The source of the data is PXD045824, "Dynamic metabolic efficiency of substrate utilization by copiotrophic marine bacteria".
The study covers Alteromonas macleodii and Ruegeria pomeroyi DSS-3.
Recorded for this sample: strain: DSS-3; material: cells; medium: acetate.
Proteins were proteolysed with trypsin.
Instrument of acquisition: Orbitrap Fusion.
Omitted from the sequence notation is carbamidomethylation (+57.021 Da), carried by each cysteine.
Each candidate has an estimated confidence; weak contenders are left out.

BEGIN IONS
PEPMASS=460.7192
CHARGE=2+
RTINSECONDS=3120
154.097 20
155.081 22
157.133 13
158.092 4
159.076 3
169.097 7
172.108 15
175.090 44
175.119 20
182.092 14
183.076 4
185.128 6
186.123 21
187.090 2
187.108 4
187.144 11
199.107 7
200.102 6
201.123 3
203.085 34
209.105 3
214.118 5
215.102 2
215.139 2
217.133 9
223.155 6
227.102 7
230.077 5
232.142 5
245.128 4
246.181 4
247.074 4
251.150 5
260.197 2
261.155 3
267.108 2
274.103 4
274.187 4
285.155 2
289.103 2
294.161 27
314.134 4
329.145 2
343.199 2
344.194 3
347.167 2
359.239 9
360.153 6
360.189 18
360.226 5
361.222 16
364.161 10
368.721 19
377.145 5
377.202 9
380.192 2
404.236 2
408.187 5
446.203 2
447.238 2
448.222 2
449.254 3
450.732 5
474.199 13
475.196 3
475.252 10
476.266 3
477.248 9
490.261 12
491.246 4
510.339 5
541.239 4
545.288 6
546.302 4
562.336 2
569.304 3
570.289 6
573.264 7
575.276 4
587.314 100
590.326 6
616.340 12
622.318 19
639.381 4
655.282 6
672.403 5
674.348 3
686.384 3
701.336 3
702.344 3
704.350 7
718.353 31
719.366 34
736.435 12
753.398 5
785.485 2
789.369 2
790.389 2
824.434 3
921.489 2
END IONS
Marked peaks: 175.119 -> y1 +R, 274.187 -> y2 +V, 361.222 -> y3 +S, 490.261 -> y4 +E, 587.314 -> y5 +P, 294.161 -> y5++, 718.353 -> y6 +M, 203.085 -> b2 +AM, 158.092 -> y1-NH3, 344.194 -> y3-NH3, 569.304 -> y5-H2O, 570.289 -> y5-NH3, 285.155 -> y5-H2O++, 175.090 -> a2, 314.134 -> internal PES
Suggested sequence: AMMPESVR [99%]
PTMs: none
Molecular formula: C37H65N11O12S2
Monoisotopic mass: 919.4256 Da
Bond coverage: 6 of 7
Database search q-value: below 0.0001
Protein's organism: Ruegeria pomeroyi
Neutral mass: 919.424 Da
Order taken from the database: A1-M2
Probably mixed in: QAPFDNVK, charge 2, m/z 459.74; its peaks: 200.102 -> b2, 246.181 -> y2, 360.226 -> y3, 475.252 -> y4, 622.318 -> y5, 719.366 -> y6